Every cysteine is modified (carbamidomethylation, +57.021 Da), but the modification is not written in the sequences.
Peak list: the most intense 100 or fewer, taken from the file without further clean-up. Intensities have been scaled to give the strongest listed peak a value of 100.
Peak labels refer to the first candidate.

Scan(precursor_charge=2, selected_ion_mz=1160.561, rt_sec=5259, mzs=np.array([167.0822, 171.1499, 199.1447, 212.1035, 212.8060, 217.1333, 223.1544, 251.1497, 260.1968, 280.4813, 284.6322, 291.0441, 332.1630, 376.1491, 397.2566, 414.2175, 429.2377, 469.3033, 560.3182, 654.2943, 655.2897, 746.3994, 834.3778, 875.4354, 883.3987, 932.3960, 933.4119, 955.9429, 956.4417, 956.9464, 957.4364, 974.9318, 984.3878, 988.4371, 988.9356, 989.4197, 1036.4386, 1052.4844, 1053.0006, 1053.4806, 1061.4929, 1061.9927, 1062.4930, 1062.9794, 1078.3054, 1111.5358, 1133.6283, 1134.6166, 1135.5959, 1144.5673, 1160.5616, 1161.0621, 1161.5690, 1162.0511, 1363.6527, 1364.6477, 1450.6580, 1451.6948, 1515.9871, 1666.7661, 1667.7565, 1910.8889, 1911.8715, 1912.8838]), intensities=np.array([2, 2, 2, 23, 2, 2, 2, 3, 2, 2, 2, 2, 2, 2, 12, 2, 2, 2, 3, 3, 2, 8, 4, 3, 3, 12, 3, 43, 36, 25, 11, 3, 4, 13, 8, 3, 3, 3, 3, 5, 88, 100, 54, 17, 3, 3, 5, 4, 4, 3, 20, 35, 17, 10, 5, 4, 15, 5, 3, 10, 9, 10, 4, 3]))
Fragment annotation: 260.1968 = y2 | 397.2566 = y3 | 560.3182 = y4 | 746.3994 = y5 | 875.4354 = y6 | 1363.6527 = y11 | 1666.7661 = y14 | 1910.8889 = y16 | 955.9429 = y16 2+ | 1061.4929 = y18 2+ | 199.1447 = b2 | 1052.4844 = y18-H2O 2+ | 171.1499 = a2 | 1160.5616 = precursor 2+ | 212.1035 = int PN | 223.1544 = int HI-CO | 251.1497 = int HI | 332.1630 = int PFS | 414.2175 = int YHI | 956.4417 = y16 2+ 13C | 956.9464 = y16 2+ 13C2 | 1061.9927 = y18 2+ 13C | 1062.4930 = y18 2+ 13C2 | 1161.0621 = precursor 2+ 13C | 1161.5690 = precursor 2+ 13C2 | 1364.6477 = y11 13C | 1667.7565 = y14 13C
Peptide call: VVPNPFSESGGDMKEWYHIK
Confidence: 99%
Elemental formula: C106H154N26O31S
Calculated monoisotopic mass: 2319.0994 Da
Source protein: DNA ligase 3 (LIG3, P49916)
Location: 122-141
Organism: Homo sapiens
Neutral mass: 2319.107 Da

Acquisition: Species of origin: Homo sapiens. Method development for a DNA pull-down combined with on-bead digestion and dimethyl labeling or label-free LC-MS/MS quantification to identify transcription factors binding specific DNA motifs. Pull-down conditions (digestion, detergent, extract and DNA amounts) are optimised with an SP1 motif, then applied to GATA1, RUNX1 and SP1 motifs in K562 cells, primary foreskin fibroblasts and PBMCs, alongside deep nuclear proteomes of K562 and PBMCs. Sample conditions: treatment: SP1 motif DNA; method: label-free; reduction/alkylation: DTT and iodoacetamide. The protease here was trypsin. The peptide ions were fragmented by HCD.